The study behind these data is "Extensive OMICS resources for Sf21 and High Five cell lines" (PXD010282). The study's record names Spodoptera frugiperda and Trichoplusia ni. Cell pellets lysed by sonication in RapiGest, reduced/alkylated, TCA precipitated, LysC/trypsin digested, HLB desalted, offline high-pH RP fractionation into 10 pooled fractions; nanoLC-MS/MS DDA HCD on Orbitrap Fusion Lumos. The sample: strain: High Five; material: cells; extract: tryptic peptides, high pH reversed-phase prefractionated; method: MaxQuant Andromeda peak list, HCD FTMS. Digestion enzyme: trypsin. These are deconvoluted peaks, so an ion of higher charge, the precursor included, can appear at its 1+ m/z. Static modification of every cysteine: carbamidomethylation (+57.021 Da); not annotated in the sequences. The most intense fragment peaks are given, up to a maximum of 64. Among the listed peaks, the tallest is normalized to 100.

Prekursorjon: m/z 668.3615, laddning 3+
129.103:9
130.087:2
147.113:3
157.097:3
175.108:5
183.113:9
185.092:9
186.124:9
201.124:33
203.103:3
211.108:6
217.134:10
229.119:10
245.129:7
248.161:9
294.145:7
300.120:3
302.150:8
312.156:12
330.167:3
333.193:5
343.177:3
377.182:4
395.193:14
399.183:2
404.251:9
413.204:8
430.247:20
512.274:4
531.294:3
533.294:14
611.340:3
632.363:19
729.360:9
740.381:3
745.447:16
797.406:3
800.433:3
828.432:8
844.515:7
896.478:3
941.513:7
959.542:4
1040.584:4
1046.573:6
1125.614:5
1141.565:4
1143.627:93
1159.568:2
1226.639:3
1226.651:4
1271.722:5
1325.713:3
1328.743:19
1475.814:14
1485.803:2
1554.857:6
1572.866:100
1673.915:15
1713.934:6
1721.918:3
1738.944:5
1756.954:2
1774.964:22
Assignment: EVTTPFGKPSDVLVEGVTK, probability 0.99
Modifications: none
Elemental formula: C90H147N21O30
Theoretical neutral mass: 2002.0623 Da
Matched intensity: 84%
Bonds covered: 16 of 18
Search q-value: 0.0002
Order not shown by the fragments: E1-V2, G16-V17
Fragment ions: y1 = 147.113, y2 = 248.161, y4 = 404.251, y5 = 533.294, y6 = 632.363, y7 = 745.447, y8 = 844.515, y9 = 959.542, y10 = 1046.573, y11 = 1143.627, y12 = 1271.722, y13 = 1328.743, y14 = 1475.814, y15 = 1572.866, y16 = 1673.915, y17 = 1774.964, b2 = 229.119, b3 = 330.167, b11 = 1159.568, y1-H2O = 129.103, y1-NH3 = 130.087, y11-H2O = 1125.614, y15-H2O = 1554.857, y17-H2O = 1756.954, b2-H2O = 211.108, b3-H2O = 312.156, b4-H2O = 413.204, b11-H2O = 1141.565, a2 = 201.124, GV internal = 157.097, TT-CO internal = 175.108, PS internal = 185.092, GK internal = 186.124, TT internal = 203.103, PF-CO internal = 217.134, PF internal = 245.129, PSD internal = 300.120, PFG internal = 302.150, FGK internal = 333.193, PFGK internal = 430.247, PSDVL internal = 512.274, PSDVLV internal = 611.340